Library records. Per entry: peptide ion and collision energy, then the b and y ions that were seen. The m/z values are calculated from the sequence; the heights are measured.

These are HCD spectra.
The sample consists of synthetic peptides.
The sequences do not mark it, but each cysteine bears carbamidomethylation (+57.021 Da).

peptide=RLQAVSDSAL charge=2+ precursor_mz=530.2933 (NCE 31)
132.102 60 (y1)
203.139 20 (y2)
284.682 5 (b5²⁺)
328.198 11 (b6²⁺)
398.251 10 (b3)
429.227 13 (b8²⁺)
469.288 31 (b4)
568.357 81 (b5)
655.389 19 (b6)
770.416 68 (b7)
857.448 79 (b8)
928.485 100 (b9)

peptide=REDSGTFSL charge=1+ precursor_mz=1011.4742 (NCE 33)
219.134 5 (y2)
286.151 13 (b2)
401.178 100 (b3)
488.210 7 (b4)
545.231 5 (b5)
793.348 7 (b7)
880.380 15 (b8)

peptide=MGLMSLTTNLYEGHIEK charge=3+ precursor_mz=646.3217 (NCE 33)
147.113 23 (y1)
189.069 83 (b2)
276.155 18 (y2)
302.153 82 (b3)
389.239 14 (y3)
438.217 10 (y7²⁺)
494.759 3 (y8²⁺)
520.226 5 (b5)
526.298 13 (y4)
551.780 7 (y9²⁺)
583.320 46 (y5)
602.304 10 (y10²⁺)
633.310 4 (b6)
652.828 17 (y11²⁺)
709.370 8 (y12²⁺)
712.362 54 (y6)
734.358 2 (b7)
752.886 18 (y13²⁺)
818.406 12 (y14²⁺)
835.405 2 (b8)
874.948 2 (y15²⁺)
875.426 100 (y7)
903.459 6 (y16²⁺)
949.448 2 (b9)
988.510 33 (y8)
1062.532 2 (b10)
1102.553 37 (y9)
1203.600 33 (y10)
1304.648 35 (y11)
1417.732 6 (y12)
1504.764 6 (y13)

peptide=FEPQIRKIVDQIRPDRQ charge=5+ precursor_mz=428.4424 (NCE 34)
147.076 6 (y1)
258.132 2 (y4²⁺)
277.118 15 (b2)
303.178 21 (y2)
336.183 3 (y5²⁺)
392.725 30 (y6²⁺)
418.204 2 (y3)
456.597 1 (y11³⁺)
456.754 60 (y7²⁺)
508.630 16 (y12³⁺)
514.268 33 (y8²⁺)
515.257 31 (y4)
546.325 89 (y13³⁺)
563.802 40 (y9²⁺)
574.333 8 (b14³⁺)
589.011 100 (y14³⁺)
620.344 17 (y10²⁺)
621.362 9 (y15³⁺)
684.391 8 (y11²⁺)
734.420 6 (b12²⁺)

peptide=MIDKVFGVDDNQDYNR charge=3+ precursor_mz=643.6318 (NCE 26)
175.119 11 (y1)
245.132 34 (b2)
289.162 17 (y2)
348.159 8 (y5²⁺)
360.159 7 (b3)
396.210 3 (b7²⁺)
405.180 10 (y6²⁺)
445.744 3 (b8²⁺)
452.225 55 (y3)
462.694 3 (y7²⁺)
488.254 9 (b4)
503.257 6 (b9²⁺)
520.207 3 (y8²⁺)
560.771 10 (b10²⁺)
567.252 100 (y4)
587.322 23 (b5)
598.252 2 (y10²⁺)
617.792 7 (b11²⁺)
671.787 7 (y11²⁺)
681.822 12 (b12²⁺)
695.311 42 (y5)
734.391 25 (b6)
785.368 10 (y13²⁺)
791.412 42 (b7)
809.354 27 (y6)
842.882 81 (y14²⁺)
890.480 38 (b8)
899.424 38 (y15²⁺)
924.381 21 (y7)
1039.408 44 (y8)
1120.534 14 (b10)
1195.497 8 (y10)
1234.577 6 (b11)
1342.566 3 (y11)

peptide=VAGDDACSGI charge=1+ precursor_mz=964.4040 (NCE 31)
132.102 5 (y1)
171.113 31 (b2)
189.123 8 (y2)
228.134 12 (b3)
276.155 16 (y3)
343.161 32 (b4)
436.186 100 (y4)
458.188 54 (b5)
507.223 14 (y5)
529.225 58 (b6)
622.250 7 (y6)
689.256 24 (b7)
776.288 14 (b8)
794.299 14 (y8)
833.309 12 (b9)
865.336 7 (y9)